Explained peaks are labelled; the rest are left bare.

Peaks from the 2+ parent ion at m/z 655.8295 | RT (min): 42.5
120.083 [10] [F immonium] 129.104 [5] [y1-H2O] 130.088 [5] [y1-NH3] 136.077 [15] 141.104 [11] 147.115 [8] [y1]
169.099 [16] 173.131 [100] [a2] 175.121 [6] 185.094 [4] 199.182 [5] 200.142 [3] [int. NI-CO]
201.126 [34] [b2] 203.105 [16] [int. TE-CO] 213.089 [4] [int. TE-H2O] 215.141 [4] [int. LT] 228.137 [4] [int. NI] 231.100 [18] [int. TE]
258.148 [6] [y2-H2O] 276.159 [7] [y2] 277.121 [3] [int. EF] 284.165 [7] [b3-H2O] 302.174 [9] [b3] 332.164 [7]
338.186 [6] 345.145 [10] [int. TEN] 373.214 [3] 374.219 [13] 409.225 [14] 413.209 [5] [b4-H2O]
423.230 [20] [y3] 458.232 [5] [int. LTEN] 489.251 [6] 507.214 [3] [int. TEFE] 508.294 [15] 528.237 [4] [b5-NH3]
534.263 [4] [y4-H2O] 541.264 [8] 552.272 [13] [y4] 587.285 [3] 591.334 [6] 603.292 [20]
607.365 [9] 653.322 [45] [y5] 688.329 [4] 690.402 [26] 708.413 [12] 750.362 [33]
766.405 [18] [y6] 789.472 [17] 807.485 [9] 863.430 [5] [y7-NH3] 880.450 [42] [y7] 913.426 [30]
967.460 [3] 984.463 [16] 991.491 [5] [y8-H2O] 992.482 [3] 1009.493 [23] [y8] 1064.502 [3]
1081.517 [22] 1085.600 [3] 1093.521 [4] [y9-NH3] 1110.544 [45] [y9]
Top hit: SLTENITEFEK (confidence 0.99)
PTMs: none; Precursor mass error: +3.3 ppm; Cleavages seen: 9 of 10; Measured neutral mass: 1309.644 Da

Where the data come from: Taxonomy: Homo sapiens. The peptide ions were fragmented by HCD.